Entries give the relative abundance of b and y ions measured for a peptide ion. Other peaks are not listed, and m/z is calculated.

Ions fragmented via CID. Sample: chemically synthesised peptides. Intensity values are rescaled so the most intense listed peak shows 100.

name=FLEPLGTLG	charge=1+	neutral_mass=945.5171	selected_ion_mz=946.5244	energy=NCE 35
Mass | rel. int. | annotation
390.202 | 1 | b3
487.255 | 1 | b4
557.329 | 92 | y6
600.339 | 10 | b5
657.361 | 14 | b6
686.372 | 12 | y7
758.408 | 42 | b7
871.492 | 100 | b8

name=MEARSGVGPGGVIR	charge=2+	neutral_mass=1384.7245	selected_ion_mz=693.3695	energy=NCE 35
Mass | rel. int. | annotation
261.090 | 2 | b2
471.727 | 1 | b10 2+
488.229 | 3 | b4
527.809 | 1 | y11 2+
549.772 | 1 | b12 2+
563.328 | 100 | y12 2+
598.367 | 5 | y6
627.849 | 1 | y13 2+
632.282 | 2 | b6
655.389 | 11 | y7
731.350 | 2 | b7
754.457 | 2 | y8
788.372 | 2 | b8
811.478 | 5 | y9
898.510 | 10 | y10
999.468 | 1 | b11
1098.536 | 4 | b12
1211.620 | 5 | b13

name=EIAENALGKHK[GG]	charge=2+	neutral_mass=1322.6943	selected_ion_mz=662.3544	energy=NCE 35
Mass | rel. int. | annotation
243.134 | 7 | b2
261.156 | 39 | y1
314.171 | 6 | b3
348.711 | 4 | y5 2+
384.230 | 2 | y6 2+
398.215 | 58 | y2
441.251 | 17 | y7 2+
443.214 | 5 | b4
463.751 | 2 | b9 2+
505.773 | 19 | y8 2+
526.310 | 14 | y3
532.280 | 9 | b10 2+
541.291 | 83 | y9 2+
557.257 | 5 | b5
583.331 | 100 | y4
597.833 | 17 | y10 2+
628.294 | 18 | b6
696.415 | 61 | y5
741.378 | 10 | b7
767.452 | 28 | y6
798.399 | 5 | b8
881.495 | 45 | y7
926.494 | 7 | b9
1010.538 | 12 | y8
1063.553 | 10 | b10
1081.575 | 27 | y9

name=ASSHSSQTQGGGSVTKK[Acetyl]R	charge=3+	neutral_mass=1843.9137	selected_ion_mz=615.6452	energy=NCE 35
Mass | rel. int. | annotation
287.687 | 3 | y4 2+
337.221 | 4 | y5 2+
345.224 | 5 | y2
380.737 | 3 | y6 2+
383.167 | 7 | b4
393.672 | 4 | b8 2+
409.248 | 3 | y7 2+
437.759 | 5 | y8 2+
457.702 | 3 | b9 2+
466.270 | 17 | y9 2+
470.199 | 8 | b5
473.319 | 5 | y3
486.212 | 1 | b10 2+
514.723 | 2 | b11 2+
530.299 | 6 | y10 2+
543.234 | 2 | b12 2+
557.231 | 39 | b6
574.367 | 27 | y4
580.823 | 14 | y11 2+
586.750 | 8 | b13 2+
636.284 | 4 | b14 2+
644.852 | 4 | y12 2+
673.436 | 9 | y5
685.290 | 5 | b7
688.368 | 45 | y13 2+
731.884 | 100 | y14 2+
750.856 | 2 | b16 2+
760.468 | 6 | y6
786.338 | 5 | b8
800.414 | 15 | y15 2+
817.489 | 5 | y7
835.908 | 3 | b17 2+
843.930 | 12 | y16 2+
874.510 | 7 | y8
887.446 | 1 | y17 2+
914.396 | 6 | b9
931.532 | 18 | y9
971.418 | 2 | b10
1028.439 | 1 | b11
1085.461 | 2 | b12
1172.493 | 1 | b13